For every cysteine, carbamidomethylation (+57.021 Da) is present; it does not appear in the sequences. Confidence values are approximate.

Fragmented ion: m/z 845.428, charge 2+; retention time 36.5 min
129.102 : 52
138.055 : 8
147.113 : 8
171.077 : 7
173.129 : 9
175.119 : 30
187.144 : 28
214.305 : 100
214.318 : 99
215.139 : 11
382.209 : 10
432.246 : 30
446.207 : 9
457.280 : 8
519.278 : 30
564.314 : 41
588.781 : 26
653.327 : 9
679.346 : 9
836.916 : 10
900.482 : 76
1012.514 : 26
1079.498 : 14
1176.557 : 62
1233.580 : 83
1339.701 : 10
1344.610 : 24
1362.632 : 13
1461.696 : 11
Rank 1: KTVQGPPTSDDIFER
Chance of being right: 0.90
Modifications: none | Molecular formula: C73H116N20O26 | Theoretical neutral mass: 1688.8370 Da | Explained intensity: 37% | Bond coverage: 6 of 14 | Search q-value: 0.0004 | Source protein: Ornithine aminotransferase, mitochondrial (OAT, P04181) | Protein's organism: Homo sapiens | Neutral mass: 1688.841 Da | Order not fixed by the main ion series: K1-Q4, P7-D10, I12-E14
Explained peaks: 175.119 y1, 564.314 y4, 679.346 y5, 1079.498 y9, 1176.557 y10, 588.781 y10++, 1233.580 y11, 457.280 b4, 1344.610 y12-NH3, 836.916 precursor-NH3++, 382.209 internal VQGP

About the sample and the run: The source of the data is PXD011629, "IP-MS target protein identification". Sample conditions: material: SDS-PAGE gel band of immunoprecipitate; treatment: immunoprecipitation with monoclonal antibody; extract: antibody pull-down, in-gel digest. Proteins were subjected to digestion with trypsin. MS/MS fragmentation: HCD.